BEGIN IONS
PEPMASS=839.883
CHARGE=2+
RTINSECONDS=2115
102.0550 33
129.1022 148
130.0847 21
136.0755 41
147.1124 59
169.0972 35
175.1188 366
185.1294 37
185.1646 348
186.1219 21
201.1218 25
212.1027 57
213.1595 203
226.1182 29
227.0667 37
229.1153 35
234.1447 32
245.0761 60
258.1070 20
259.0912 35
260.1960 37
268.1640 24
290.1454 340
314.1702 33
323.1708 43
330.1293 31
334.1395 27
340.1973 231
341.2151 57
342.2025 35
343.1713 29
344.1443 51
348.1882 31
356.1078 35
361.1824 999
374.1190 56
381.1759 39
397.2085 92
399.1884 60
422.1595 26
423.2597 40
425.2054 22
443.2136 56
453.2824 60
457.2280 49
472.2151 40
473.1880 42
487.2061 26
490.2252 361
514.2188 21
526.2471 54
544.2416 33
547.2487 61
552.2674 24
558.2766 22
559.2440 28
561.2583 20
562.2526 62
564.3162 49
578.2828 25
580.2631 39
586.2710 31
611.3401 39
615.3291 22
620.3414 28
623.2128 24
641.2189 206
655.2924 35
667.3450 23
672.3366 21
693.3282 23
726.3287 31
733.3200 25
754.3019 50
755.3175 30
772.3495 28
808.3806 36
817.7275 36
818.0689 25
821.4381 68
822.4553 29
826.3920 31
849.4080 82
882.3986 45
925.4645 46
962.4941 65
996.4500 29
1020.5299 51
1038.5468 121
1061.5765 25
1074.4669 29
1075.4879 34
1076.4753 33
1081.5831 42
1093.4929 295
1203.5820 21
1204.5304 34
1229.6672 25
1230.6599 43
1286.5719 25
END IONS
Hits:
* IVEDEPNKIC(+47.98)EADR (0.90)
Mods: trioxidation on C10
Monoisotopic mass: 1677.7516 Da
Explained intensity: 65%
Protein: Exportin-2 (CSE1L, P55060)
Protein positions: 76-89
What each peak is:
* 175.1188 = y1 +R
* 290.1454 = y2 +D
* 361.1824 = y3 +A
* 490.2252 = y4 +E
* 641.2189 = y5 +C(+47.98)
* 754.3019 = y6 +I
* 882.3986 = y7 +K
* 1093.4929 = y9 +PN
* 547.2487 = y9^2
* 213.1595 = b2 +IV
* 342.2025 = b3 +E
* 457.2280 = b4 +D
* 586.2710 = b5 +E
* 925.4645 = b8 +PNK
* 1038.5468 = b9 +I
* 343.1713 = y3-18
* 472.2151 = y4-18
* 623.2128 = y5-18
* 1075.4879 = y9-18
* 1076.4753 = y9-17
* 1204.5304 = y10-18
* 1020.5299 = b9-18
* 185.1646 = a2
* 558.2766 = a5
* 212.1027 = int(PN)
* 227.0667 = int(ED-18)
* 245.0761 = int(ED)
* 340.1973 = int(PNK)
* 344.1443 = int(VED)
* 356.1078 = int(EDE-18)
* 374.1190 = int(EDE)
* 453.2824 = int(PNKI)
* 473.1880 = int(VEDE)
* 733.3200 = int(PNKIC(+47.98)E)
* 102.0550 = immonium E

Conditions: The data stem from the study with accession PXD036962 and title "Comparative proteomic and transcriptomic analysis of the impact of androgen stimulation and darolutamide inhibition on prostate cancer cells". Sample: Homo sapiens. Sample details: strain: VCaP; material: prostate cancer cell line. Proteins were subjected to digestion with trypsin. Setup: Q Exactive Plus, HCD.